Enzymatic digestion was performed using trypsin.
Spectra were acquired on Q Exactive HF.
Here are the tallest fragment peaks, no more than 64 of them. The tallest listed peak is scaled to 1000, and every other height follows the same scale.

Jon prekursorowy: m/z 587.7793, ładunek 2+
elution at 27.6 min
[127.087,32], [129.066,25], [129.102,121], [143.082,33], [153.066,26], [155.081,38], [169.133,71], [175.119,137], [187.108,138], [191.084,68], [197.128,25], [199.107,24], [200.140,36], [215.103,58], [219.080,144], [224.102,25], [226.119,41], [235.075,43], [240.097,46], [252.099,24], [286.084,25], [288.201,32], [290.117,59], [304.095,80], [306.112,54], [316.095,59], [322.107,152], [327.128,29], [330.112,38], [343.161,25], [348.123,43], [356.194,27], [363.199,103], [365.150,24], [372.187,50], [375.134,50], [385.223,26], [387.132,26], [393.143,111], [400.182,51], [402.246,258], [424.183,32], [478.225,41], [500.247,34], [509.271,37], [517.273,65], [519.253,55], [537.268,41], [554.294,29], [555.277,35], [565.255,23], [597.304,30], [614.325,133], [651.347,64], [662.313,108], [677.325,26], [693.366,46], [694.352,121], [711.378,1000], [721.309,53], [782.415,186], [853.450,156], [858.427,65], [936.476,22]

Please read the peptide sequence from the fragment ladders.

Taking the precursor at m/z 587.7793 with its charge of 2+, we get a neutral mass of 1173.544 Da.

From the C-terminus, the y series, with water plus one proton (19.018) as its origin:
y1 175.119: +156.101 = R
y2 288.201: +113.082 = L/I
y3 402.246: +114.045 = N
y4 517.273: +115.027 = D
y5 614.325: +97.052 = P
y6 711.378: +97.053 = P
y7 782.415: +71.037 = A
y8 853.450: +71.035 = A
What is left from the last y ion to MH+: 321.10 = a gap of unknown composition

b-ion series, N-terminus onward, starting at 1.007 (a proton):
b? 322.107: +321.100 = a gap of unknown composition
b? 393.143: +71.036 = A

What the steps support is [321.100]AAPPDNLR; they leave the rest open. Read L as L or I.

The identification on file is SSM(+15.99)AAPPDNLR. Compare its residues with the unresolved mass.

321.100 Da is SSM(+15.99), whose residues add up to 321.099.
Calculated mass 1173.545 Da; observed 1173.544 Da.

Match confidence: secure
Ions assigned:
AA internal 143.082
y1 175.119
M(+15.99)A-CO internal 191.084
M(+15.99)A internal 219.080
SM(+15.99) internal 235.075
y2 288.201
M(+15.99)AA internal 290.117
b3-H2O 304.095
SM(+15.99)A internal 306.112
b3 322.107
PDN internal 327.128
DNL internal 343.161
y6++ 356.194
a4 365.150
b4-H2O 375.134
y3-NH3 385.223
b4 393.143
b5-CH4SO 400.182
y3 402.246
PPDN internal 424.183
y4-NH3 500.247
y4 517.273
PPDNL internal 537.268
y5-NH3 597.304
y5 614.325
y6-H2O 693.366
y6-NH3 694.352
y6 711.378
y7 782.415
y8 853.450